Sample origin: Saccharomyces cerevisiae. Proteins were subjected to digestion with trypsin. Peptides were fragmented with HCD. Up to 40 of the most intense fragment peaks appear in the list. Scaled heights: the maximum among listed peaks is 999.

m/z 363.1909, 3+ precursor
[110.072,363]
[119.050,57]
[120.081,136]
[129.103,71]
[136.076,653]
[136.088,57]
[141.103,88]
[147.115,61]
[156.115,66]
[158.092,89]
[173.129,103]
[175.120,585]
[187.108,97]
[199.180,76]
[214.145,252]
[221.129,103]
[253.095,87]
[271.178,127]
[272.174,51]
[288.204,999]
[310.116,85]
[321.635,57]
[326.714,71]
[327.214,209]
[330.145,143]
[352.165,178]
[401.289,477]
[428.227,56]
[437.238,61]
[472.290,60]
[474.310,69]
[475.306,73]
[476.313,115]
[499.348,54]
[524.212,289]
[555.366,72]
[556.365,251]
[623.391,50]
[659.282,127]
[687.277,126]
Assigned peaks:
175.120: y1
288.204: y2
401.289: y3
437.238: y7++
352.165: b3
524.212: b5
687.277: b6
158.092: y1-NH3
271.178: y2-NH3
187.108: a2
659.282: a6
253.095: internal HN[+0.9840]
310.116: internal HN[+0.9840]G
110.072: imm. H
136.076: imm. Y
Suggested sequence: DVHN[+0.9840]GYILR (0.95)
Modified residues: deamidation on N4
Chemical formula: C48H74N14O15
Cleavages seen: 6 of 8
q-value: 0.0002
Observed mass: 1086.551 Da
Order not shown by the fragments: D1-V2, N4-G5